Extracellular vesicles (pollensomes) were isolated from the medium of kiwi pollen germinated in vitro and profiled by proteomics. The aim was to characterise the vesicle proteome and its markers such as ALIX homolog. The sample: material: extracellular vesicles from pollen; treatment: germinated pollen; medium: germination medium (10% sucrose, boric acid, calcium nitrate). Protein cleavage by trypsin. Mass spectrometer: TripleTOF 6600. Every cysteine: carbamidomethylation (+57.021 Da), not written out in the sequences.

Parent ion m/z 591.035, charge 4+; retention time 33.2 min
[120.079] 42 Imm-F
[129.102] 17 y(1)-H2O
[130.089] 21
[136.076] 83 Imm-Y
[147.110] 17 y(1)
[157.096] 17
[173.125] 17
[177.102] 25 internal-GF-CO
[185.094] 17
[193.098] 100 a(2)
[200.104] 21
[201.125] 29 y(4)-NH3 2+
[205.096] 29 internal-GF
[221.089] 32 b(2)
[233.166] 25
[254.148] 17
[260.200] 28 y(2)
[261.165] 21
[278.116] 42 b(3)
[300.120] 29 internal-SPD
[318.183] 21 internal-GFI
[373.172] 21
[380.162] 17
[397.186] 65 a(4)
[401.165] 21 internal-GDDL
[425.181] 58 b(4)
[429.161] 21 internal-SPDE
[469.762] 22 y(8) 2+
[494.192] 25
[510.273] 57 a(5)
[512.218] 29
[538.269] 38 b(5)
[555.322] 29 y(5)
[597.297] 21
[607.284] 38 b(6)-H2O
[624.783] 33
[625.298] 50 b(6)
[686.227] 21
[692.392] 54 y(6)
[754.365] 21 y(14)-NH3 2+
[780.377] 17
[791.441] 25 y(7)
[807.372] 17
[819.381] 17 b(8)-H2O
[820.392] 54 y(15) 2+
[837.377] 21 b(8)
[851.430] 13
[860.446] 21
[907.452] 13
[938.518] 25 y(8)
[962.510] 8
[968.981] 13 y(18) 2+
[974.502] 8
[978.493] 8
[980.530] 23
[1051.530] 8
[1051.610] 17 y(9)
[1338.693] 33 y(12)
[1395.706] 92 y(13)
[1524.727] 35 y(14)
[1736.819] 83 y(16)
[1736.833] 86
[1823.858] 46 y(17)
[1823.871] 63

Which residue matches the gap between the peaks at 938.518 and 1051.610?
That is a gap of 113.092, so it matches leucine or isoleucine (L/I) (residue mass 113.084).

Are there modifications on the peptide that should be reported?
The answer is no.

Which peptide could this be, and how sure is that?
GYGFISPDEGGDDLFVHHSAIK
Confidence: 0.99

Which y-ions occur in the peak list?
y1, y2, y5, y6, y7, y8, y9, y12, y13, y14, y15, y16, y17 and y18.

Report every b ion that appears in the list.
b2, b3, b4, b5, b6 and b8.